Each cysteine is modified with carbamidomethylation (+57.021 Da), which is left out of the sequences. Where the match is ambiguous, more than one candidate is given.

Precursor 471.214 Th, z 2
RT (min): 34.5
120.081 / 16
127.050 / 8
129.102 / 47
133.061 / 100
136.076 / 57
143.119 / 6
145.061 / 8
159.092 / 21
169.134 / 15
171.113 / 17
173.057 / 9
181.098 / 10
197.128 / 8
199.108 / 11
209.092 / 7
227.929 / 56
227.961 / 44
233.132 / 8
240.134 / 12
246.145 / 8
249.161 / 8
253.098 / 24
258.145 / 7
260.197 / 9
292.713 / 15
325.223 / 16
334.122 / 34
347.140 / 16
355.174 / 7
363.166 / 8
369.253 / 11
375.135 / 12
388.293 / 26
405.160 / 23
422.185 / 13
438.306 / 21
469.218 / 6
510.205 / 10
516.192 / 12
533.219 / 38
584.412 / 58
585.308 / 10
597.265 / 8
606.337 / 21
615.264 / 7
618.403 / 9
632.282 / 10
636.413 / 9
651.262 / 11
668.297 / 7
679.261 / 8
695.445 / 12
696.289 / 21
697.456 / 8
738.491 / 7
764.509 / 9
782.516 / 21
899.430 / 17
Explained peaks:
y1: 133.061
imm(Y): 136.076
imm(W): 159.092
y2: 246.145
b2: 334.122
internal-M[+15.9949]AQ: 347.140
internal-AQY: 363.166
b3: 405.160
b4-CH4SO: 469.218
internal-M[+15.9949]AQY: 510.205
b4-NH3: 516.192
b4: 533.219
b5-CH4SO: 632.282
b5-NH3: 679.261
b5: 696.289
Candidates, best first: {"WM[+15.9949]AQYIN": 0.99}
Mods: oxidation on M2
Chemical formula: C43H60N10O12S
Bonds covered: 5 of 6
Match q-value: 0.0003
From protein: small monomeric GTPase (SAR1B, G5BN16)
Protein positions: 192-198
Residues whose order the peaks leave open: W1-M2

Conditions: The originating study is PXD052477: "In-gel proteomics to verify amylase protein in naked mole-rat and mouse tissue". Species listed for the study: Mus musculus and Heterocephalus glaber. The sample: extract: in-gel tryptic digest. Proteolysis was carried out with trypsin. Instrument: Orbitrap Exploris 480 (fragmentation by HCD).